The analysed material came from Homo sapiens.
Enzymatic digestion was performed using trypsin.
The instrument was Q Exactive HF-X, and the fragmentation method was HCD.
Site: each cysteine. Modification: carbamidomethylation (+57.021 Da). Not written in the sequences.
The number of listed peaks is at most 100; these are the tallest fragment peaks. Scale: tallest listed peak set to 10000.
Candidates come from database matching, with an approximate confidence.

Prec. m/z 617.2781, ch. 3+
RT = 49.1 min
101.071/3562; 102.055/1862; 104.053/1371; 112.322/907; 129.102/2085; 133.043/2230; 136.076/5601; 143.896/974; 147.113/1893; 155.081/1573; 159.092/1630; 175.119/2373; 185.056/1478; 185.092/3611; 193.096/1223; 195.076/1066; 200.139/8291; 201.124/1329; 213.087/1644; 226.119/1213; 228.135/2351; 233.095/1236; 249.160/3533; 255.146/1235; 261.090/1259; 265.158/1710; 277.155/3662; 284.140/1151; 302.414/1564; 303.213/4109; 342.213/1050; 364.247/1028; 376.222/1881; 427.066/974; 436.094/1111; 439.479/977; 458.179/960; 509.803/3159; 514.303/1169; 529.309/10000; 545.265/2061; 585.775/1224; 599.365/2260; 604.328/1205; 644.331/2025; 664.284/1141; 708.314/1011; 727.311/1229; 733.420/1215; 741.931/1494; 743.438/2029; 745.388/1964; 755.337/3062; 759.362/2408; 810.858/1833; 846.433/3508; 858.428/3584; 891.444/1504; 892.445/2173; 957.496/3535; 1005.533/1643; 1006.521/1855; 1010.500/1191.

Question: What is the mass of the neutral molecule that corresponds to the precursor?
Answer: Mass (neutral) 1848.812 Da, computed as (m/z − 1.00728) × 3.

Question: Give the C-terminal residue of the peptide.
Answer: That is arginine (R).

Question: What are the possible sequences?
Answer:
- DPQGPWCYTTDPEKR (confidence 99%)

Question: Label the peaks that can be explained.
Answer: 101.071 [Q immonium], 102.055 [E immonium], 133.043 [C(cam) immonium], 136.076 [Y immonium], 159.092 [W immonium], 175.119 [y1], 185.092 [a2], 195.076 [b2-H2O], 213.087 [b2], 265.158 [y4^2], 303.213 [y2], 529.309 [y4], 644.331 [y5], 664.284 [b6-NH3], 745.388 [y6], 755.337 [y12^2], 810.858 [y13-NH3^2], 846.433 [y7]

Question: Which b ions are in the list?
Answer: b2.